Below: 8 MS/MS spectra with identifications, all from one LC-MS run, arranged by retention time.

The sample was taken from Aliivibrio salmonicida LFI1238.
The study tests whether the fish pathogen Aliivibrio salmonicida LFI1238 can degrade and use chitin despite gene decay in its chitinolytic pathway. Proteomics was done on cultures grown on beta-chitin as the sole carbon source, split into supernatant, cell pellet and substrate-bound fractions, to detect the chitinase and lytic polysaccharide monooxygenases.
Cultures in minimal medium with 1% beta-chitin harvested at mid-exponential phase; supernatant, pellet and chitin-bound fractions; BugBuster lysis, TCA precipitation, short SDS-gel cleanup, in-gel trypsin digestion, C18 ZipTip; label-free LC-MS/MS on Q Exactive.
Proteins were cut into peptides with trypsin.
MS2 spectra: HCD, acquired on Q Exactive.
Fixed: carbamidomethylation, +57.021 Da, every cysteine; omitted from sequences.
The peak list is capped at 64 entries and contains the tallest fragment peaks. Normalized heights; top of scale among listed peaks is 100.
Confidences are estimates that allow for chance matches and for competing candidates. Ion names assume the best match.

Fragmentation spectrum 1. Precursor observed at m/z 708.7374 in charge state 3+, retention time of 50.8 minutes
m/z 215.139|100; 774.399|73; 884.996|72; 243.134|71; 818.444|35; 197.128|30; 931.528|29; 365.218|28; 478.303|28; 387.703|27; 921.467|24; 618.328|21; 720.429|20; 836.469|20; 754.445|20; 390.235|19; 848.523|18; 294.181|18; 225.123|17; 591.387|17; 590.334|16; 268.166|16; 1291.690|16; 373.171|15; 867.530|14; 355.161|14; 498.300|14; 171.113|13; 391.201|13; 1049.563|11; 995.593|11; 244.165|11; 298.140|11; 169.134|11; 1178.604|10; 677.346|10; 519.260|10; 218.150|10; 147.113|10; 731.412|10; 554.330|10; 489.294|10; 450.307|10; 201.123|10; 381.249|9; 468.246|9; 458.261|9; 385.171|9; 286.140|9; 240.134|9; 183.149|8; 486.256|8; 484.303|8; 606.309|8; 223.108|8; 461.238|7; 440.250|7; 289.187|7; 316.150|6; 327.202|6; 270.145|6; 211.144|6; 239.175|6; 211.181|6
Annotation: y1 at 147.113, internal PV-CO at 169.134, internal LP-CO at 183.149, internal PV at 197.128, y2-NH3 at 201.123, internal LP at 211.144, a2 at 215.139, y2 at 218.150, b2-H2O at 225.123, b2 at 243.134, internal PVA at 268.166, internal PAT at 270.145, y3 at 289.187, internal PPV at 294.181, internal PPVA at 365.218, internal PVAI at 381.249, internal PATD at 385.171, y8++ at 387.703, y4 at 390.235, y9++ at 461.238, internal PPVAI at 478.303, y17+++ at 590.334, internal PPVAIL at 591.387, y6 at 606.309, y7 at 677.346, b7 at 720.429, y8 at 774.399, y16++ at 836.469, y17++ at 884.996, y9 at 921.467, y10 at 1049.563, y11 at 1178.604, y12 at 1291.690
Best match: ELLPPVAILEKFPATDTAAK
Match confidence: secure, 99%
Other contenders: none in contention
Modifications: none | Bonds covered: 15 of 19 | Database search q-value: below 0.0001
Likely co-fragmented peptide: GIDSLLSIVQM(ox)PK/2 at m/z 708.89, with b2 at 171.113, y2 at 244.165, b3 at 286.140, b4 at 373.171, y3 at 391.201, b5 at 486.256, y4 at 519.260, y5 at 618.328, y6 at 731.412, y7 at 818.444, y8 at 931.528

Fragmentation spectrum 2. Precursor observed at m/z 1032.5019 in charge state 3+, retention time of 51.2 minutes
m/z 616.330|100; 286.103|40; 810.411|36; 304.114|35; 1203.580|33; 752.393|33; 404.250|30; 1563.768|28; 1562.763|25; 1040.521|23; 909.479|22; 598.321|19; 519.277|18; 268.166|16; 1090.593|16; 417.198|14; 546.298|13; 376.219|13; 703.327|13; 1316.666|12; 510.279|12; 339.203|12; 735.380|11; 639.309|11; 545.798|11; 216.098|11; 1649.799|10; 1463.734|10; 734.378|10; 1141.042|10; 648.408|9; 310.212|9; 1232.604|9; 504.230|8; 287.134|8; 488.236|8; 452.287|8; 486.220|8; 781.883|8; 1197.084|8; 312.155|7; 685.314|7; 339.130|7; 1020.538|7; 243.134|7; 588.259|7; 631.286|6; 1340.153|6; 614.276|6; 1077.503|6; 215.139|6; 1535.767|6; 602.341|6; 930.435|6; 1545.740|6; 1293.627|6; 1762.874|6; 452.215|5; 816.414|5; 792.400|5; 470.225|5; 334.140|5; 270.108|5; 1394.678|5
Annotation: b3-H2O at 286.103, internal SQA at 287.134, b3 at 304.114, internal DAF at 334.140, y4 at 404.250, b4 at 417.198, b5-H2O at 486.220, b5 at 504.230, y6-NH3 at 598.321, b6-H2O at 614.276, b7-H2O at 685.314, b7 at 703.327, y7-NH3 at 735.380, y8-NH3 at 792.400, b8 at 816.414
Best match: SSELSQALCDNKIDAFIYMVGHPNGSIK via the M+1 peak
Match confidence: probable, 90%
Other contenders: none in contention
Modifications: only the fixed ones | Bonds covered: 6 of 27
Likely co-fragmented peptide: HTVTEAIPLGAILTLPATGSESNSGSVITQK/3 at m/z 1031.55, with y3 at 376.219, b6 at 639.309, b7 at 752.393, y10 at 1020.538, b11 at 1090.593, y13 at 1293.627, y14 at 1394.678, y16 at 1562.763

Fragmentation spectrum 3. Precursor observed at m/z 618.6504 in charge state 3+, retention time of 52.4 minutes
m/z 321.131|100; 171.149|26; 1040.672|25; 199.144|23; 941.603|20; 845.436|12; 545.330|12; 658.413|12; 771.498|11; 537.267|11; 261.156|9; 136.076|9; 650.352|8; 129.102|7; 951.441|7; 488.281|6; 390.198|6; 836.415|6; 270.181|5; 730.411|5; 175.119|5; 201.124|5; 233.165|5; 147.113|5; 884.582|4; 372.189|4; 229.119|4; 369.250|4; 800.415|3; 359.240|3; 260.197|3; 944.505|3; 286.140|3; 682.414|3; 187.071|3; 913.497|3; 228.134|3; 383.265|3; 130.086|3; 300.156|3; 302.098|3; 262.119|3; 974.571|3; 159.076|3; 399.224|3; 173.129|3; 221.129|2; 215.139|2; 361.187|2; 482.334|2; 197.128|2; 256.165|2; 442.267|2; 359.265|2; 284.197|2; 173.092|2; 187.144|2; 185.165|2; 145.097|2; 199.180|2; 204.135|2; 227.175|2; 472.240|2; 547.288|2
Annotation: y1-H2O at 129.102, y1-NH3 at 130.086, a2 at 145.097, y1 at 147.113, b2 at 173.092, y2 at 204.135, y3 at 261.156, y4-H2O at 372.189, y4 at 390.198, y5 at 537.267, b5 at 547.288, y6 at 650.352, y8 at 836.415, y9 at 951.441
Best match: ATINFVGSIDGELFEGGK
Match confidence: probable, 90%
Other contenders: none in contention
Modifications: none | Bonds covered: 10 of 17 | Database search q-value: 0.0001

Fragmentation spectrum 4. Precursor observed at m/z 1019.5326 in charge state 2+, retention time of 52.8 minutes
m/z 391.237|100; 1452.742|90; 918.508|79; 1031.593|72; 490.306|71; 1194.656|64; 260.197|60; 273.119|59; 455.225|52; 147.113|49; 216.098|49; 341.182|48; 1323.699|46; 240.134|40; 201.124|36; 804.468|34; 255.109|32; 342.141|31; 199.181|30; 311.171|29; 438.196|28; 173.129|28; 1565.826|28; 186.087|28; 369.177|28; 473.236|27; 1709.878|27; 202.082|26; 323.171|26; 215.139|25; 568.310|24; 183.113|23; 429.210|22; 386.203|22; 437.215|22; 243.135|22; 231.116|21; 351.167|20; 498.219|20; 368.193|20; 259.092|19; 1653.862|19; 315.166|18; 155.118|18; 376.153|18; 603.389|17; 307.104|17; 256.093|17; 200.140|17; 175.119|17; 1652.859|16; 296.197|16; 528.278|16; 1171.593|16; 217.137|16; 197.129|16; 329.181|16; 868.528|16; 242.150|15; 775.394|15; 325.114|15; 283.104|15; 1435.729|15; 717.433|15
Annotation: y1 at 147.113, a2 at 173.129, b2-H2O at 183.113, internal QG at 186.087, b2 at 201.124, internal NS at 202.082, internal IE-CO at 215.139, internal SQ at 216.098, internal VM at 231.116, internal IE at 243.135, internal SQG-H2O at 255.109, internal EE at 259.092, y2 at 260.197, internal SQG at 273.119, b3-H2O at 311.171, internal LNS at 315.166, b3 at 329.181, b4-H2O at 368.193, b4-NH3 at 369.177, b4 at 386.203, y3 at 391.237, internal LNSN at 429.210, b5-H2O at 455.225, b5 at 473.236, y4 at 490.306, b6-H2O at 568.310, y5 at 603.389, y6 at 717.433, y7 at 804.468, y8 at 918.508, y9 at 1031.593, y10 at 1194.656, y11 at 1323.699, y12 at 1452.742, y13 at 1565.826, y14 at 1652.859, y14 13C at 1653.862, y15 at 1709.878
Best match: LSQGSIEEYLNSNIVMLK
Match confidence: secure, 99%
Other contenders: none in contention
Modifications: none | Bonds covered: 16 of 17 | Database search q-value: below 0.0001

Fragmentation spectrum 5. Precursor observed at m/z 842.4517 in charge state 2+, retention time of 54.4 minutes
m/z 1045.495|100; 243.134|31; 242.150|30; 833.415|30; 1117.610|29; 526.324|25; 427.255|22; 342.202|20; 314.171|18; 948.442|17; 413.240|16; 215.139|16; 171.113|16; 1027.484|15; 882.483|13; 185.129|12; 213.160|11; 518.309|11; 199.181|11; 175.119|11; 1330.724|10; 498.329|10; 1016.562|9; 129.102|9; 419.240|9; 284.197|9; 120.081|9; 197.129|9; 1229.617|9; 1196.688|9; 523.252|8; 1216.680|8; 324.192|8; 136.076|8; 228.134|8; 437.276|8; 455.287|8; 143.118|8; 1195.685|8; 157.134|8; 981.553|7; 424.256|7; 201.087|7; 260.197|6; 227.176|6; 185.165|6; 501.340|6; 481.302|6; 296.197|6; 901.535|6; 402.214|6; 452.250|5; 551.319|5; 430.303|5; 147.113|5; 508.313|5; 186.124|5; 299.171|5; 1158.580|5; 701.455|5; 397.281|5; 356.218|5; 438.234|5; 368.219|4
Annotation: Imm-F at 120.081, internal LA-CO at 157.134, y1 at 175.119, internal LA at 185.129, internal LV-CO at 185.165, internal VP at 197.129, internal LV at 213.160, a2 at 215.139, b2 at 243.134, internal VLA at 284.197, b3-H2O at 324.192, b3 at 342.202, internal LVLA at 397.281, y3-NH3 at 402.214, y3 at 419.240, b4-H2O at 437.276, b4 at 455.287, a5 at 498.329, b5-H2O at 508.313, y4 at 518.309, y9++ at 523.252, b5 at 526.324, y7 at 833.415, y8 at 948.442, y9-H2O at 1027.484, y9 at 1045.495, y10 at 1158.580, y11 at 1229.617
Best match: ELVLAIPDGEEVPFR
Match confidence: secure, 99%
Other contenders: none in contention
Modifications: none | Bonds covered: 10 of 14 | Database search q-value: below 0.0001
Likely co-fragmented peptide: GLALNVTDAESIAAVLK/2 at m/z 842.98, with y1 at 147.113, b2 at 171.113, b3 at 242.150, y2 at 260.197, y4 at 430.303, y5 at 501.340, y7 at 701.455, y9 at 901.535, y10 at 1016.562, y11 at 1117.610, y12 at 1216.680, y13 at 1330.724

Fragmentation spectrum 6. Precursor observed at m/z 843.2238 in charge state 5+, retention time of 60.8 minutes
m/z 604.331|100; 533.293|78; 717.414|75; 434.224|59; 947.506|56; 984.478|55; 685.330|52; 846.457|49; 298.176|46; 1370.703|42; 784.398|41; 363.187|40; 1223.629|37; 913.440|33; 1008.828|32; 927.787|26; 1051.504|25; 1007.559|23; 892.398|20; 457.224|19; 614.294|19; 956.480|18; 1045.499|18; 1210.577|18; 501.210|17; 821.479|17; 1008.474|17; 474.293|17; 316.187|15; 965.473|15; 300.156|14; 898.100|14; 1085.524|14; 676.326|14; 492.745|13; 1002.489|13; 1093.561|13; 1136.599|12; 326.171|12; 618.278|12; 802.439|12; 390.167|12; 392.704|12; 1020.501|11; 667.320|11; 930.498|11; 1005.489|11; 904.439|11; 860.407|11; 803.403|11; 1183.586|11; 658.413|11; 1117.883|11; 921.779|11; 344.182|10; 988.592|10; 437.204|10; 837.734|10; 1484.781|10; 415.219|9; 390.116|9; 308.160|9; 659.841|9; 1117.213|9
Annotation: internal DLA at 300.156, internal ELT-H2O at 326.171, internal ELT at 344.182, y3 at 363.187, internal PEY at 390.167, b7++ at 392.704, y8-NH3++ at 415.219, y4 at 434.224, b8++ at 457.224, b9++ at 492.745, b4 at 501.210, y5 at 533.293, y6 at 604.331, b5 at 614.294, internal PEYLD at 618.278, y12++ at 659.841, b6-H2O at 667.320, b6 at 685.330, y7 at 717.414, b7 at 784.398, y8 at 846.457, b8 at 913.440, b25+++ at 927.787, y9 at 947.506, a9 at 956.480, b26+++ at 965.473, b9 at 984.478, b28+++ at 1051.504, b11 at 1210.577, y14-H2O at 1484.781
Best match: HTFDLAVEAPEYLDEKNDALHTSLAIEELTELAVADTK
Match confidence: probable, 90%
Other contenders: none in contention
Modifications: none | Bonds covered: 17 of 37 | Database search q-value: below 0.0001

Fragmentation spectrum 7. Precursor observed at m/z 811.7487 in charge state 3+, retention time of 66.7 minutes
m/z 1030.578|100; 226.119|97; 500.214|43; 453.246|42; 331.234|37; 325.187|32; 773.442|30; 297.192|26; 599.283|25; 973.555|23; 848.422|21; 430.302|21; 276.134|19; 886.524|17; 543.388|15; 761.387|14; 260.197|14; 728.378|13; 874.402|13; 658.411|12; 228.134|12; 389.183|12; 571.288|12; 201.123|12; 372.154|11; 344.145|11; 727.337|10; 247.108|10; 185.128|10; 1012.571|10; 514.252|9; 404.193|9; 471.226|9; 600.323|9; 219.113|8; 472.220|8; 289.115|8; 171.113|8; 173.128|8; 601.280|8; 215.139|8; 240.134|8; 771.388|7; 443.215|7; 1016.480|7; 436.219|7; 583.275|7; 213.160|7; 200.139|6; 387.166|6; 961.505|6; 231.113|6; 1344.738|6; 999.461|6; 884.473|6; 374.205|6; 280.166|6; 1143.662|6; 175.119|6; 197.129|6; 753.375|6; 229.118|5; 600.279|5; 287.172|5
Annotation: internal GI at 171.113, internal SL-CO at 173.128, internal AL at 185.128, internal QV-CO at 200.139, internal SL at 201.123, internal IV at 213.160, internal PQ at 226.119, internal QV at 228.134, internal LD at 229.118, a2 at 247.108, y2 at 260.197, internal QF at 276.134, internal SSGG at 289.115, internal PQV at 325.187, y3 at 331.234, internal LDD at 344.145, b3 at 372.154, internal YPQ at 389.183, internal QFQ at 404.193, y4 at 430.302, internal DDIV at 443.215, internal PQVQ at 453.246, a4 at 472.220, b4 at 500.214, y5 at 543.388, a5 at 571.288, b5 at 599.283, y6 at 658.411, b6 at 727.337, y7 at 773.442, b7 at 874.402, y8 at 886.524, y9 at 973.555, y10-H2O at 1012.571, y10 at 1030.578, y11 at 1143.662, y14 at 1344.738
Best match: (pyro)-QYPQVQFQSSGGIGSLDDIVALK
Match confidence: secure, 99%
Other contenders: none in contention
Modifications: cyclisation to pyroglutamate on the N-terminus | Bonds covered: 16 of 22 | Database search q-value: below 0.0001

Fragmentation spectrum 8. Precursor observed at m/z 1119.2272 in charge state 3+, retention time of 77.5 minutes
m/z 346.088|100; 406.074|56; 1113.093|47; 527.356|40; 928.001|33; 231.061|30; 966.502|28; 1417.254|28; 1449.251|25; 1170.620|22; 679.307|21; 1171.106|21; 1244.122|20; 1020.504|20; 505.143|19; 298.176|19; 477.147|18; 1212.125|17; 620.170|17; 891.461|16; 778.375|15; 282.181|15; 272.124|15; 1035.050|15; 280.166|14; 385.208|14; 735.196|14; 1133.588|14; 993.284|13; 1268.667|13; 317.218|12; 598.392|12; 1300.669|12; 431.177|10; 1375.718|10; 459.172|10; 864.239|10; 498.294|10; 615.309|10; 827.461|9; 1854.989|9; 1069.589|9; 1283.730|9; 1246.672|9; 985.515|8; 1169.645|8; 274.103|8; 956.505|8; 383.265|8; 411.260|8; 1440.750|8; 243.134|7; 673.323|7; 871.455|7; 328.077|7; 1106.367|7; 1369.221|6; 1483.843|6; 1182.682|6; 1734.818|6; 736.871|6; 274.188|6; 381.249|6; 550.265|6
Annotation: b2 at 231.061, internal DGV at 272.124, internal IPS-H2O at 280.166, internal IPS at 298.176, b3-H2O at 328.077, b3 at 346.088, internal LGVI at 383.265, internal VDLG at 385.208, internal IPSL at 411.260, a4 at 431.177, b4 at 459.172, internal PSLIM(ox)D at 673.323, y12++ at 736.871, y15++ at 871.455, y16++ at 928.001, y17++ at 985.515, y18++ at 1035.050, y20++ at 1113.093, y22-CH4SO++ at 1212.125, y22++ at 1244.122, y10-H2O at 1268.667, y23++ at 1300.669, y26-CH4SO++ at 1417.254, y26-NH3++ at 1440.750, y26++ at 1449.251, y16 at 1854.989
Best match: DDDIPSLIM(ox)DGVVDLGVIGENELEEVRLER
Match confidence: probable, 90%
Other contenders: none in contention
Modifications: oxidation on M9 | Bonds covered: 11 of 29 | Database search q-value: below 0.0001